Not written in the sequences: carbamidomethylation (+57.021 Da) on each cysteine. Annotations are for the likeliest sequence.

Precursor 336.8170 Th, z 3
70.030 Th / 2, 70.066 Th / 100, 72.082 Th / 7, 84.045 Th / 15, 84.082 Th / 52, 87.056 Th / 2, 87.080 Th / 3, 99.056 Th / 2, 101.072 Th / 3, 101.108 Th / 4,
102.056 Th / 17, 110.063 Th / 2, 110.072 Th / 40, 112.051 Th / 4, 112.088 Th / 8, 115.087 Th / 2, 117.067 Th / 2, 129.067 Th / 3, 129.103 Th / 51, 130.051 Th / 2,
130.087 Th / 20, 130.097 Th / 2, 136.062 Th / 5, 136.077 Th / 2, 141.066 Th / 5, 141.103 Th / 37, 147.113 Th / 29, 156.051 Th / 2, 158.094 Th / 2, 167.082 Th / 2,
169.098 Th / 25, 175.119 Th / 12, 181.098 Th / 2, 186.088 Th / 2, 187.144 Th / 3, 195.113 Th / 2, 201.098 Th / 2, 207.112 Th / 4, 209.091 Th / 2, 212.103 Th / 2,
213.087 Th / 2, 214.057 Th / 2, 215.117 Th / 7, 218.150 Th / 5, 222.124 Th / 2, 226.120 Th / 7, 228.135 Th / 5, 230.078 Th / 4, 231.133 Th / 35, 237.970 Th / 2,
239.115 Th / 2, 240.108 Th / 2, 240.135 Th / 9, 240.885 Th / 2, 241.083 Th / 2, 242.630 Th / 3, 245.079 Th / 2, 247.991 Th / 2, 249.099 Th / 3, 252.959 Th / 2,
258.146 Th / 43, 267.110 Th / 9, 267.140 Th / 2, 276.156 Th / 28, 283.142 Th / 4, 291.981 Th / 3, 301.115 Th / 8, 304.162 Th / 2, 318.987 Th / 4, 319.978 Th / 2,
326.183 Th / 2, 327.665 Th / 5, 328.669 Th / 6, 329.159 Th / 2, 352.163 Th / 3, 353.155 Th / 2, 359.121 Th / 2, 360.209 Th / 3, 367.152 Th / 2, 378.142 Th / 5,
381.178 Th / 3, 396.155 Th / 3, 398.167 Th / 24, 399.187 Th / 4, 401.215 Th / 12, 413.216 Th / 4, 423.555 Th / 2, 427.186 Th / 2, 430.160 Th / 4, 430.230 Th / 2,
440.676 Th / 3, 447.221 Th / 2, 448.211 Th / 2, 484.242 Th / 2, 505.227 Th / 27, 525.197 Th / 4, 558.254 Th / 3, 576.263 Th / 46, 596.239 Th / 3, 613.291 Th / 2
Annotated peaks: y1 = 147.113, y2 = 276.156, y3 = 413.216, y3++ = 207.112, y4++ = 242.630, y5 = 613.291, b2 = 267.110, b3 = 396.155, b4 = 525.197, b5 = 596.239, b6++ = 367.152, y1-H2O = 129.103, y1-NH3 = 130.087, y2-H2O = 258.146, y7-H2O++ = 427.186, b2-H2O = 249.099, b3-H2O = 378.142, a2 = 239.115, imm E-H2O = 84.045, imm K-NH3 = 84.082, imm K = 101.108, imm E = 102.056, imm H = 110.072
First choice: HEEEAHEK [99%]
Modified residues: none
Chemical formula: C41H61N13O17
Theoretical neutral mass: 1007.4308 Da
Error: -1.6 ppm
Bonds covered: 6 of 7
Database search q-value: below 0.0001
Taxon: Homo sapiens
Measured neutral mass: 1007.429 Da
Residues the ladder does not order: H1-E2

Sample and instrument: Sample origin: Homo sapiens. Experimental condition: time: 7 h; method: label-free. The sample was digested using trypsin. The fragmentation method was HCD.